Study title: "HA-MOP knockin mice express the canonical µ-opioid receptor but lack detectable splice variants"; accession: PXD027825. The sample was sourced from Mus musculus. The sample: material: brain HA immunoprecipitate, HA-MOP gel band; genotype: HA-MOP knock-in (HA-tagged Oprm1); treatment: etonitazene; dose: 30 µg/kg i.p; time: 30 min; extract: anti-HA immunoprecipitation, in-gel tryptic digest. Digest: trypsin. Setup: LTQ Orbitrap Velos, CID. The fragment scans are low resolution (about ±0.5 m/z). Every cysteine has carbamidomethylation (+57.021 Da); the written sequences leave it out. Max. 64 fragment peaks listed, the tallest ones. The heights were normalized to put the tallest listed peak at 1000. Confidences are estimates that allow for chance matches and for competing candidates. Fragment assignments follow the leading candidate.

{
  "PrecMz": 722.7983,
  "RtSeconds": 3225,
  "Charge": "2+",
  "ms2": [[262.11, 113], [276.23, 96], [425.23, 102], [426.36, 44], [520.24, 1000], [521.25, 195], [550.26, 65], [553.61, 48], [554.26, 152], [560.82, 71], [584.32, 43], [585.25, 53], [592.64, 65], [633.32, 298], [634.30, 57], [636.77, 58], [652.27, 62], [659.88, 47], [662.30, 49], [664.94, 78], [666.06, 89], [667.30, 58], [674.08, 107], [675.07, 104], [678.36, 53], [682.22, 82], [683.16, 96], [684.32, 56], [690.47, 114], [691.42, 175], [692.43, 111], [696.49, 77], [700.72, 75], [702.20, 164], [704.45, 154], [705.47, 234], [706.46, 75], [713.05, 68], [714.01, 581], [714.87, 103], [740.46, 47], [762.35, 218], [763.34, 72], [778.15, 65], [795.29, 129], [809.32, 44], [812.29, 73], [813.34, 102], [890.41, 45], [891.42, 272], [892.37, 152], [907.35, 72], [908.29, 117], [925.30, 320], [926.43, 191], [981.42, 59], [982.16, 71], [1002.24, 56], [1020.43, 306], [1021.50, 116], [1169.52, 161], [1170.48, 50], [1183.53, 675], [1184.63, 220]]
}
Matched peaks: y2 +TR = 276.23 | y4 +N[Deamidated]E = 520.24 | y5 +I = 633.32 | y6 +E = 762.35 | y7 +E = 891.42 | y8 +E = 1020.43 | y9 +Y = 1183.53 | y10^2 +M[Oxidation] = 666.06 | b2 +NM[Oxidation] = 262.11 | b3 +Y = 425.23 | b4 +E = 554.26 | b5 +E = 683.16 | b6 +E = 812.29 | b7 +I = 925.30 | b9 +N[Deamidated]E = 1169.52 | b6-NH3 = 795.29 | b7-H2O = 907.35 | b7-NH3 = 908.29 | parent-H2O^2 = 714.01 | y4 iso1 = 521.25 | y5 iso1 = 634.30 | b5 iso1 = 684.32 | y6 iso1 = 763.34 | y7 iso1 = 892.37 | b7 iso1 = 926.43 | y8 iso1 = 1021.50 | b9 iso1 = 1170.48 | y9 iso1 = 1184.63
Candidate peptides:
  NM[Oxidation]YEEEIN[Deamidated]ETR, strong, 90%
Modified residues: oxidation on M2 and deamidation on N8 | Elemental formula: C58H89N15O26S | Error: -0.2 ppm | Explained intensity: 67% | Cleavages seen: 8 of 10 | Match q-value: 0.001 | Protein: Lamin-B1 (Lmnb1, P14733) | Protein positions: 211-221 | Protein's organism: Mus musculus